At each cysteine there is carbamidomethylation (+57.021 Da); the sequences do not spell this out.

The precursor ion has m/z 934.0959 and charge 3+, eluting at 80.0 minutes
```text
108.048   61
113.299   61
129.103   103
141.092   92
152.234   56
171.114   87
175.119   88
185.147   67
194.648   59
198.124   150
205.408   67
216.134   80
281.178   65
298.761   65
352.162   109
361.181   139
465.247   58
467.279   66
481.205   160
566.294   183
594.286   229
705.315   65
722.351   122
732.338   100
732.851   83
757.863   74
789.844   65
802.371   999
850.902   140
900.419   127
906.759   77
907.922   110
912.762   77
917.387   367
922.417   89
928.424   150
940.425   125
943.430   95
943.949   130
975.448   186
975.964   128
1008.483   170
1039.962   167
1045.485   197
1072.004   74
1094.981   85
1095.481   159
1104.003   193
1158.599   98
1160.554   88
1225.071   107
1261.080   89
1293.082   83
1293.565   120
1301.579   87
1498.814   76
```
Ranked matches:
  TPH(ox)EIQEANSVDM(ox)SALKDPQTDADR | moderate, 65%
  TP(ox)HEIQEANSVDM(ox)SALKDPQTDADR | very low, 10%
Peak annotations, taking the likeliest candidate:
ion	m/z
y7	802.371
y8	917.387
b5	594.286
y9	1045.485
y20^2	1104.003
y18^2	975.448
a5	566.294
y19^2	1039.962
b4	481.205
y20-NH3^2	1095.481
parent-NH3^3	928.424
y3	361.181
b6	722.351
b3	352.162
y22^2	1225.071
y13^2	732.338
b8	922.417
y1	175.119
y21^2	1160.554
y23^2	1301.579
a2	171.114
y20-H2O^2	1094.981
y23-NH3^2	1293.082
parent-CH4SO^3	912.762
y20-CH4SO^2	1072.004
y6	705.315
y14^2	789.844

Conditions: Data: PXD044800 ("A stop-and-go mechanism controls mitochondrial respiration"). Sample source (organism): Saccharomyces cerevisiae. Sample details: material: mitochondria. Protein cleavage by trypsin. What were the spectra measured on? Orbitrap Exploris 480.